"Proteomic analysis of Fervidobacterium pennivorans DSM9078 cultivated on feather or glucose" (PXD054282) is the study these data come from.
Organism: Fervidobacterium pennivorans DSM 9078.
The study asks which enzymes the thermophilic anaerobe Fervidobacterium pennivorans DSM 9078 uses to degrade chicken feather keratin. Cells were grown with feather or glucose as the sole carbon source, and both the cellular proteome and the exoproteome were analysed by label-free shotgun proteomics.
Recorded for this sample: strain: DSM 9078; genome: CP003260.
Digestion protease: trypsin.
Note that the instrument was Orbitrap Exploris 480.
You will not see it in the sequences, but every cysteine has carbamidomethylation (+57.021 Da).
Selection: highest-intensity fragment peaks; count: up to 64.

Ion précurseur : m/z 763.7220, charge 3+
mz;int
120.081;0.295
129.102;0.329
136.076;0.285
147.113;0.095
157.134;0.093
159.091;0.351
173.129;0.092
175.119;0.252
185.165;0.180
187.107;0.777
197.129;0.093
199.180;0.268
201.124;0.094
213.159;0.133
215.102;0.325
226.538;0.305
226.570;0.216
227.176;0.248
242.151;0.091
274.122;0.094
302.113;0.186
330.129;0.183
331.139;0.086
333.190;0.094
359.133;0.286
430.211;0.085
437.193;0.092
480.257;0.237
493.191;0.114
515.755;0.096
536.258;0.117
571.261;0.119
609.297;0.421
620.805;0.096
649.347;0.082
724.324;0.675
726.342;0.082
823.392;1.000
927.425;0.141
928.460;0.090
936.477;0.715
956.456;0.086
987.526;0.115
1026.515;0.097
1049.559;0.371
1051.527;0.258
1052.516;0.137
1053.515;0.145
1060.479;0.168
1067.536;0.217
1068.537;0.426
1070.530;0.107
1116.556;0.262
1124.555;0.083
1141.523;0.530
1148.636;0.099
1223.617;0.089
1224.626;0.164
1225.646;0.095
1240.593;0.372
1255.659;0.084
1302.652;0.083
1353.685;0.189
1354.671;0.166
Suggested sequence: DVDYIVHNGQVLIVDEFTGR - very strong
PTMs: none | Molecular formula: C102H157N27O33 | Monoisotopic mass: 2288.1437 Da | Bonds covered: 13 of 19 | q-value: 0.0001 | Protein: Protein translocase subunit SecA (secA, H9UDU6) | Residues: 353-372 | Measured neutral mass: 2288.144 Da
Interpreted peaks: [(120.081, "imm. F"), (136.076, "imm. Y"), (175.119, "y1"), (185.165, "internal IV-CO"), (187.107, "a2"), (199.180, "internal LI-CO"), (213.159, "internal IV"), (215.102, "b2"), (227.176, "internal LI"), (330.129, "b3"), (333.190, "y3"), (480.257, "y4"), (493.191, "b4"), (571.261, "b10^2"), (609.297, "y5"), (620.805, "b11^2"), (724.324, "y6"), (823.392, "y7"), (936.477, "y8"), (956.456, "b8"), (1049.559, "y9"), (1141.523, "b10"), (1148.636, "y10"), (1240.593, "b11"), (1353.685, "b12")]